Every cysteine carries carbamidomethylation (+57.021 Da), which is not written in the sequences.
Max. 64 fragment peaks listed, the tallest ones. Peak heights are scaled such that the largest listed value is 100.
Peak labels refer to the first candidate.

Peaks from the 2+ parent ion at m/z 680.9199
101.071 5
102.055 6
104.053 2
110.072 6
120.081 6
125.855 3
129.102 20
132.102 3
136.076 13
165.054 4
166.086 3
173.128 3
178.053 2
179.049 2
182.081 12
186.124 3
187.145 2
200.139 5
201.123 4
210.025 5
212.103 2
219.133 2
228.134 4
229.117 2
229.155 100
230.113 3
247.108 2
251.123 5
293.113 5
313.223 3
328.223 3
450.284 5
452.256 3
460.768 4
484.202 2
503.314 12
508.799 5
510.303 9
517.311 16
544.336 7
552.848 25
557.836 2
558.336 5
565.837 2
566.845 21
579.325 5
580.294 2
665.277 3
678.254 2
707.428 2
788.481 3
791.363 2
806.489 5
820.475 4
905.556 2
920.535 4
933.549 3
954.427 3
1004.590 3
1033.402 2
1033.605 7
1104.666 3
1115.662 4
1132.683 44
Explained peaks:
102.055  Imm-E
110.072  Imm-H
132.102  y1
200.139  b2
228.134  NI internal
229.155  y2
313.223  b3
328.223  y3
450.284  b4
452.256  b8-NH3(2+)
460.768  b8(2+)
508.799  b9-NH3(2+)
517.311  b9(2+)
557.836  b10-H2O(2+)
558.336  b10-NH3(2+)
566.845  b10(2+)
579.325  b5
788.481  b7-H2O
806.489  b7
920.535  b8
1115.662  b10-NH3
1132.683  b10
Likeliest peptide: KALHEKVNIVPL
How sure: 99%
Alternatives: none close
Backbone bonds with an ion: 9 of 11 | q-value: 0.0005 | Protein match: Septin-5 (SEPTIN5, Q99719) | Position in protein: 176-187 | Species: Homo sapiens | Cleavage: one end was not made by the enzyme | Stretches of unproven order: K1-A2, K6-V7

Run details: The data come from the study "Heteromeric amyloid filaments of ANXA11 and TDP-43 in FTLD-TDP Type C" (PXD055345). This sample is of Homo sapiens origin. The sample: material: prefrontal cortex, sarkosyl-insoluble filament extract; clinical group: FTLD-TDP type C; extract: sarkosyl-insoluble, chymotrypsin digest; fraction: 1. Enzyme used for proteolysis: chymotrypsin. Instrument: Q Exactive Plus (fragmentation by HCD).